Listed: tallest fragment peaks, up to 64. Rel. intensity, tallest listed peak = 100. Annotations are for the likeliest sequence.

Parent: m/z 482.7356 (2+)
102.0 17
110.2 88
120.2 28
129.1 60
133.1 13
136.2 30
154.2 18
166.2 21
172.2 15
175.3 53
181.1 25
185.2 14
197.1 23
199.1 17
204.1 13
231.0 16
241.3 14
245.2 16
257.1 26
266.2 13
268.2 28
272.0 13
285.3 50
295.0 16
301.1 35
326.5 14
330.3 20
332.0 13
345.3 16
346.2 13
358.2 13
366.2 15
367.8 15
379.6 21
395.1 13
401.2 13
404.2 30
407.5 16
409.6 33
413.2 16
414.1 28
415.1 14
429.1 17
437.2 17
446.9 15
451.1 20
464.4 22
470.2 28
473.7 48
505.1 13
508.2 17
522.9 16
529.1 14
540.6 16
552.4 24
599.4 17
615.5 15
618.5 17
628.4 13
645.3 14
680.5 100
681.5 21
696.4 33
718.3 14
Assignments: 175.3 -> y1 | 437.2 -> y3 | 552.4 -> y4 | 680.5 -> y5 | 409.6 -> y6++ | 285.3 -> b2 | 413.2 -> b3 | 473.7 -> parent-H2O++ | 110.2 -> H immonium | 136.2 -> Y immonium | 681.5 -> y5 13C
Interpretation: FHQDYVR - fairly confident
Modified residues: none
Theoretical neutral mass: 963.4563 Da
Error: +0.4 ppm
Bond coverage: 5 of 6
Protein: DNA-directed RNA polymerase subunit omega (rpoZ, Q9RRJ6)
Residues: 74-80
Taxon: Deinococcus radiodurans
Measured neutral mass: 963.457 Da

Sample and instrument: Peptides were produced with trypsin as the protease. Fragmentation technique: HCD. The fragment scans are low resolution (about ±0.5 m/z).